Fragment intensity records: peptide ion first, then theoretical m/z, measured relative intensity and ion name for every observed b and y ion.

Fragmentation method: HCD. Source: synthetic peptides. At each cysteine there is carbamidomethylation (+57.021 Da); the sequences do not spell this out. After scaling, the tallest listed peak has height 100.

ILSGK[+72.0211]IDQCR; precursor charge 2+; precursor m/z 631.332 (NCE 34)
175.119 ... 100 y1
227.175 ... 33 b2
314.207 ... 18 b3
948.457 ... 16 y7
571.345 ... 5 b5
474.732 ... 5 y7++

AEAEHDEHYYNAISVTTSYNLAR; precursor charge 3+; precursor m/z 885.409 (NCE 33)
1111.574 ... 100 y10
715.784 ... 77 b12++
680.265 ... 71 b11++
925.474 ... 63 y8
824.426 ... 41 y7
541.712 ... 36 b9++
919.354 ... 33 b8
175.119 ... 29 y1
1024.542 ... 27 y9
1224.658 ... 26 y11
723.378 ... 24 y6
460.181 ... 21 b8++
623.244 ... 18 b10++
636.346 ... 15 y5
201.087 ... 14 b2
1082.417 ... 13 b9
1295.695 ... 12 y12
1409.738 ... 10 y13
1430.561 ... 8 b12
538.226 ... 8 b5
782.295 ... 7 b7
473.283 ... 7 y4
272.124 ... 6 b3
966.424 ... 6 b17++
1245.481 ... 5 b10
653.253 ... 5 b6
246.156 ... 3 y2

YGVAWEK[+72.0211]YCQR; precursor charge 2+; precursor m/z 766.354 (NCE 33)
221.092 ... 100 b2
320.160 ... 78 b3
175.119 ... 36 y1
391.198 ... 19 b4
303.178 ... 15 y2
1368.636 ... 11 y10
577.277 ... 5 b5
706.320 ... 4 b6

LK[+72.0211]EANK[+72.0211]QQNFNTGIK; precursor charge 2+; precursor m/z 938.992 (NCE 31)
314.207 ... 100 b2
921.479 ... 77 y8
532.309 ... 55 y5
1049.537 ... 55 y9
793.420 ... 52 y7
443.250 ... 50 b3
679.377 ... 49 y6
147.113 ... 43 y1
418.266 ... 30 y4
828.446 ... 29 b6
1434.734 ... 27 y12
1563.776 ... 25 y13
514.287 ... 20 b4
317.218 ... 16 y3
625.330 ... 13 y10++
628.330 ... 12 b5
1249.654 ... 11 y10
260.197 ... 4 y2
809.397 ... 1 b13++

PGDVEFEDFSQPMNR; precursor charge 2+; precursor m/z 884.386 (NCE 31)
270.108 ... 100 b3
517.255 ... 63 y4
1270.552 ... 36 y10
369.177 ... 34 b4
498.219 ... 32 b5
1123.484 ... 32 y9
994.441 ... 28 y8
879.414 ... 27 y7
1399.595 ... 22 y11
732.346 ... 22 y6
175.119 ... 18 y1
645.314 ... 16 y5
155.081 ... 15 b2
889.357 ... 8 b8
289.162 ... 6 y2
774.330 ... 6 b7
1498.663 ... 5 y12
420.202 ... 5 y3
1670.712 ... 3 y14
1613.690 ... 2 y13
1036.426 ... 2 b9
1251.516 ... 2 b11
635.780 ... 1 y10++
1593.653 ... 1 b14

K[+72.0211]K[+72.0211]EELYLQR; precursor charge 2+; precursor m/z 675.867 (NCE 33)
950.494 ... 100 y7
1150.610 ... 35 y8
821.452 ... 31 y6
579.325 ... 21 y4
401.239 ... 20 b2
692.409 ... 19 y5
175.119 ... 18 y1
416.262 ... 12 y3
530.282 ... 11 b3
303.178 ... 9 y2
659.325 ... 6 b4
330.166 ... 3 b4++
772.409 ... 3 b5
935.472 ... 2 b6
575.809 ... 1 y8++
1048.556 ... 1 b7